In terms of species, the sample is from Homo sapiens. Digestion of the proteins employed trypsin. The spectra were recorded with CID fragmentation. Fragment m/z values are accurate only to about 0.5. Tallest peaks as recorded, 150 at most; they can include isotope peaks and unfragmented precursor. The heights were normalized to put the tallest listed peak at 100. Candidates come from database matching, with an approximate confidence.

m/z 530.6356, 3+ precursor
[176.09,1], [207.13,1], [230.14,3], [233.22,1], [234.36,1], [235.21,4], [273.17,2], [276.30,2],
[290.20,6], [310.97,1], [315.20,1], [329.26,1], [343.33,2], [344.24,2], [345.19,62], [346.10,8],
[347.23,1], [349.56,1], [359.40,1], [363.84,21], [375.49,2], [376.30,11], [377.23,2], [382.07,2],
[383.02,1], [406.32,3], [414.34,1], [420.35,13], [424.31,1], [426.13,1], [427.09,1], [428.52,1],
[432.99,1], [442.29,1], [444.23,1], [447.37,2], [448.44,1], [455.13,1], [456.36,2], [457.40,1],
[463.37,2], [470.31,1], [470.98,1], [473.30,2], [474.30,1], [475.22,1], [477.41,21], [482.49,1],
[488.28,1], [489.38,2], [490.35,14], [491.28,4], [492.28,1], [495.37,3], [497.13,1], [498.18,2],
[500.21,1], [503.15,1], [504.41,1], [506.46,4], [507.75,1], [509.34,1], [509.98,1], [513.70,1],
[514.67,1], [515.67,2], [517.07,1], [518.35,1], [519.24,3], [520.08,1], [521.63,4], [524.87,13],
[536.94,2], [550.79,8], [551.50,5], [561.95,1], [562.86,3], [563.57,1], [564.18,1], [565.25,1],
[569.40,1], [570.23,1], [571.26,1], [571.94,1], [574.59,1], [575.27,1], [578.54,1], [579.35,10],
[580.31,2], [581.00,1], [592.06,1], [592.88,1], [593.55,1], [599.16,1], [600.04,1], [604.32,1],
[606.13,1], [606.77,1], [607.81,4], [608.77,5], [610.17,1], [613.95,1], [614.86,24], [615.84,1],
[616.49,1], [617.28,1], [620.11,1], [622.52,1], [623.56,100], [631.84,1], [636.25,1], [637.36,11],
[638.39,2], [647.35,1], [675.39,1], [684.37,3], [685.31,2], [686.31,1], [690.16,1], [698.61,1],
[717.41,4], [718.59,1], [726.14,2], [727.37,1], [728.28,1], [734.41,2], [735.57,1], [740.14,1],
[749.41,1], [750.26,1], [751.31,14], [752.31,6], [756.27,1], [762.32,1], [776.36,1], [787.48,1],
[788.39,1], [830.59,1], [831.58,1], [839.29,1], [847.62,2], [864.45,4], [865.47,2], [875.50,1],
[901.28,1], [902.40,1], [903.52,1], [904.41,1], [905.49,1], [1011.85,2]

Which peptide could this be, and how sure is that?
(tmt)-DPHFLNFNK(tmt) (90%)

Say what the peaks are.
290.20 b3²⁺, 345.19 b1, 363.84 b4²⁺, 376.30 y1, 377.23 y1 M+1, 420.35 b5²⁺, 477.41 b6²⁺, 490.35 y2, 491.28 y2 M+1, 506.46 y6²⁺, 524.87 precursor-H2O³⁺, 550.79 b7²⁺, 579.35 b3, 580.31 b3 M+1, 607.81 b8²⁺, 623.56 y8²⁺, 637.36 y3, 638.39 y3 M+1, 751.31 y4, 752.31 y4 M+1, 864.45 y5, 865.47 y5 M+1

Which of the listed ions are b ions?
b1, b3, b4, b5, b6, b7 and b8.

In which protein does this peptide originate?
1-phosphatidylinositol 4,5-bisphosphate phosphodiesterase eta-1 (PLCH1, Q4KWH8), residues 1015 to 1023.